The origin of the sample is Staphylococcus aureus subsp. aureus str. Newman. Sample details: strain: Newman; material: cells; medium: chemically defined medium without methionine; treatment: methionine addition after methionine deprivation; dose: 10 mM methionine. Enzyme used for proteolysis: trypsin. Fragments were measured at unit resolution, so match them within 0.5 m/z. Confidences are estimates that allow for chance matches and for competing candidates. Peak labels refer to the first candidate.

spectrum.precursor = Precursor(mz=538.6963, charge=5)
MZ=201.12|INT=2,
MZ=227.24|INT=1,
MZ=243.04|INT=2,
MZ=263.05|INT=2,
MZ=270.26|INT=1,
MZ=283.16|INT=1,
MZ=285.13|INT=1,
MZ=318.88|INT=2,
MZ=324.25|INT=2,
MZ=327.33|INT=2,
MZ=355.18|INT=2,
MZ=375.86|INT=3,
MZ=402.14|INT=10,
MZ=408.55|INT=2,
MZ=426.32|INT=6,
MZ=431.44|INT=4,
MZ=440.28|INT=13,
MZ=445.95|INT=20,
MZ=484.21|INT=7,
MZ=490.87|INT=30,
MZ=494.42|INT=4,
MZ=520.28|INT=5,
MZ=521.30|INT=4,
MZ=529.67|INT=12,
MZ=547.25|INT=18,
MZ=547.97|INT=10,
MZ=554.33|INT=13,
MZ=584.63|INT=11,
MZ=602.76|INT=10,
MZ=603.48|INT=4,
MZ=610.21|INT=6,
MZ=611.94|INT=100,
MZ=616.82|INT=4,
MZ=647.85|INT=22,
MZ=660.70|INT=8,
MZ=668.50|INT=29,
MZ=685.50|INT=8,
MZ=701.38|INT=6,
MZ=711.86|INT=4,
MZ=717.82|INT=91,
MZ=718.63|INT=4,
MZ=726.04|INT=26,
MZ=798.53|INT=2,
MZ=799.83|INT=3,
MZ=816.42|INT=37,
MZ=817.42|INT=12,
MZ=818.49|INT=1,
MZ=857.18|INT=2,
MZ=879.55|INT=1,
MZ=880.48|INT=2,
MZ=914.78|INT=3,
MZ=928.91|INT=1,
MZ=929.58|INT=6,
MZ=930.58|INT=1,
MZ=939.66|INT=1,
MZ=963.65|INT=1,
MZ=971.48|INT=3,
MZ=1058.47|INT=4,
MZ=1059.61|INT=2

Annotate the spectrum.
490.87 = y8^2, 668.50 = y11^2 +IEL, 726.04 = y12^2 +D, 914.78 = y15^2 +DDF, 610.21 = y15^3, 647.85 = y16^3 +L, 685.50 = y17^3 +L, 717.82 = y18^3 +P, 440.28 = b5, 547.25 = y9^2 or b11^2

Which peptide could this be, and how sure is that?
ILAAAVPLLDDFDIELTEAHHNK[Label:13C(6)15N(2)]K[Label:13C(6)15N(2)], 99%

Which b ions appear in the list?
b5.

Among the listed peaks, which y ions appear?
y8, y11, y12, y15, y16, y17 and y18.

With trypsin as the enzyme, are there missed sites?
Zero.